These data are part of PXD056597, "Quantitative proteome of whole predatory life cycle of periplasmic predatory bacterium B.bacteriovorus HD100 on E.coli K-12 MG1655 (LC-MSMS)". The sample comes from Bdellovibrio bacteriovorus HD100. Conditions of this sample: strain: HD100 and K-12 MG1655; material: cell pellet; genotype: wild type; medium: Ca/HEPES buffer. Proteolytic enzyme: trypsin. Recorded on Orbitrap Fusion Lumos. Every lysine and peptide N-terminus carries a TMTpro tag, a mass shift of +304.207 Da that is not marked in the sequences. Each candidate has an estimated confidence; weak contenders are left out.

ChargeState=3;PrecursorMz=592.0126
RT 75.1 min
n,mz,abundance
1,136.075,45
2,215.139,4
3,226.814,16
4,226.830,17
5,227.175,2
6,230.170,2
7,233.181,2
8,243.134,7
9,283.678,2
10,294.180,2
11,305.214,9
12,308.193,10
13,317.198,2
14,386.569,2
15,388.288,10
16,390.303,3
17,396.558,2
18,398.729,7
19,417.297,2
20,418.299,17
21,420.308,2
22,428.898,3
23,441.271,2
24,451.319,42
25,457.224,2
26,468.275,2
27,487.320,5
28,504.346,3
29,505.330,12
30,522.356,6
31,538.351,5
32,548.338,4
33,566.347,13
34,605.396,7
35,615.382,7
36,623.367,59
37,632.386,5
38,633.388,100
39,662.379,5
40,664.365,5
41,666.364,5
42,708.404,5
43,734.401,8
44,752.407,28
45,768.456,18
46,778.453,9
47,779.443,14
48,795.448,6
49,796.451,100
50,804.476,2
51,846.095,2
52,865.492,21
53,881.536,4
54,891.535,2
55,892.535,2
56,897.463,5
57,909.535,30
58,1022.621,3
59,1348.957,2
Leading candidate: LSQYILEGDK
Estimated confidence: 99%
Other contenders: none close
Formula: C68[13C]14H134N14[15N]4O24
Calculated monoisotopic mass: 1773.0169 Da
Error: -0.5 ppm
Cleavages seen: 9 of 9
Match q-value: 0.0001
Source protein: tRNA pseudouridine synthase B (truB, Q6MMS4)
Position in protein: 61-70
Organism: Bdellovibrio bacteriovorus
Precursor neutral mass: 1773.016 Da
Labelled peaks: y1 = 451.319, y2 = 566.347, y2++ = 283.678, y3 = 623.367, y4 = 752.407, y5 = 865.492, b1 = 418.299, b2 = 505.330, b3 = 633.388, b4 = 796.451, b5 = 909.535, b6 = 1022.621, y2-H2O = 548.338, y4-H2O = 734.401, b2-H2O = 487.320, b3-H2O = 615.382, a1 = 390.303, a3 = 605.396, a4 = 768.456, a5 = 881.536, internal LE-CO = 215.139, internal IL = 227.175, internal LE = 243.134, imm. Y = 136.075, tag ion = 305.214